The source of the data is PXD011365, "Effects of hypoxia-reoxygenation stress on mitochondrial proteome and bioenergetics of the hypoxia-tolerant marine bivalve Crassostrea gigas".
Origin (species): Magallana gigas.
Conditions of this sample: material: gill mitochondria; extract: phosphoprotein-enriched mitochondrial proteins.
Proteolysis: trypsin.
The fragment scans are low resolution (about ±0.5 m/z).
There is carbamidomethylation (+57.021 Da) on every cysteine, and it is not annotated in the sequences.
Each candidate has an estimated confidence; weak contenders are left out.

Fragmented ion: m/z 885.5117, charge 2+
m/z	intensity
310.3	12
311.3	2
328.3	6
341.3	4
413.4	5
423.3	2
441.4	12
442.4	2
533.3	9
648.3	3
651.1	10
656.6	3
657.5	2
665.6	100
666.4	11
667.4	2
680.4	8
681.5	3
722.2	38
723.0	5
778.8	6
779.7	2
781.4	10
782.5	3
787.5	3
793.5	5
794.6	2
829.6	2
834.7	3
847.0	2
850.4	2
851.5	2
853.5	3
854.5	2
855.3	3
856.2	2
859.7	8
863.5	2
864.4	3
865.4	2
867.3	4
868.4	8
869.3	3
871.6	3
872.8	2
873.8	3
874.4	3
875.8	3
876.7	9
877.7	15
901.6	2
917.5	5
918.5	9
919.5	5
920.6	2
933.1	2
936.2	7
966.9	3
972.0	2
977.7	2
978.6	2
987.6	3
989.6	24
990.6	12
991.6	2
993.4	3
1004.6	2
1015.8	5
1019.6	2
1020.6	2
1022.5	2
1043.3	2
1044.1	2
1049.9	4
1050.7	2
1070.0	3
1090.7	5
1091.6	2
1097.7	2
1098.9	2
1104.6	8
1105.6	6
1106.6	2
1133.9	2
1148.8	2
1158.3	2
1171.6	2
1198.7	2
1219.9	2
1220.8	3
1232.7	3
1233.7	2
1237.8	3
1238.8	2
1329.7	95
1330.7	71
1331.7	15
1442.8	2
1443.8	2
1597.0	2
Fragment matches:
- 310.3: b3-H2O
- 328.3: b3
- 413.4: a4
- 423.3: b4-H2O
- 441.4: b4
- 442.4: b4 13C
- 533.3: y5
- 665.6: y12++
- 666.4: b6
- 667.4: b6 13C
- 680.4: y6
- 681.5: y6 13C
- 722.2: y13++
- 781.4: b7
- 782.5: b7 13C
- 793.5: y7
- 794.6: y7 13C
- 876.7: precursor-H2O++
- 977.7: b9
- 978.6: b9 13C
- 989.6: y9
- 990.6: y9 13C
- 1090.7: b10
- 1091.6: b10 13C
- 1104.6: y10
- 1105.6: y10 13C
- 1232.7: y11
- 1233.7: y11 13C
- 1237.8: b11
- 1238.8: b11 13C
- 1329.7: y12
- 1330.7: y12 13C
- 1442.8: y13
- 1443.8: y13 13C
Proposed peptide: LTILPQDPVLFSGTLR (confidence 90%) or LTIIPQDPVLFSGTLR (confidence 5%)
Mass alone cannot separate the I and L versions.
Modified residues: none | Error: +0.1 ppm | Share of listed intensity explained: 68% | Cleavages seen: 8 of 15 | Measured neutral mass: 1769.009 Da